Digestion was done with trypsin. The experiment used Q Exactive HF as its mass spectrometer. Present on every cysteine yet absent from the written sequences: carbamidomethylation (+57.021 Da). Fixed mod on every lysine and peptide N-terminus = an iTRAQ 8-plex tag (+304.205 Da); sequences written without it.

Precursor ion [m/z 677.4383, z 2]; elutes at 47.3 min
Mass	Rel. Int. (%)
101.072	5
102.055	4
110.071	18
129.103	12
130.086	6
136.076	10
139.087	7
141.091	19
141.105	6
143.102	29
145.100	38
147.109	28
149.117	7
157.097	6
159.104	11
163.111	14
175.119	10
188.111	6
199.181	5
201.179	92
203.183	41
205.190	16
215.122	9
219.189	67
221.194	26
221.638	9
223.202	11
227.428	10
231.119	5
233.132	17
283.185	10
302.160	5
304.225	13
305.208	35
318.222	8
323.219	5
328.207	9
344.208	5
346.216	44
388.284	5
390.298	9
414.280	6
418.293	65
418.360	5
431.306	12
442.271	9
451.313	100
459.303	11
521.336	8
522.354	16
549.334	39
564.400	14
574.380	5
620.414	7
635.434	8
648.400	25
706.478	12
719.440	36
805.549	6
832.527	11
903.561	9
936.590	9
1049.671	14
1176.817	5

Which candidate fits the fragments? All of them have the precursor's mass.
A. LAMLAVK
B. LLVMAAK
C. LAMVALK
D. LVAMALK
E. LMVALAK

Option E. Compare the matched b and y ions: 4 for A, 6 for B, 7 for C, 7 for D and 12 for E.

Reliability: confident
Peak assignments: 451.313 (y1), 522.354 (y2), 635.434 (y3), 706.478 (y4), 805.549 (y5), 936.590 (y6), 418.293 (b1), 549.334 (b2), 648.400 (b3), 719.440 (b4), 832.527 (b5), 903.561 (b6), 390.298 (a1), 521.336 (a2), 620.414 (a3)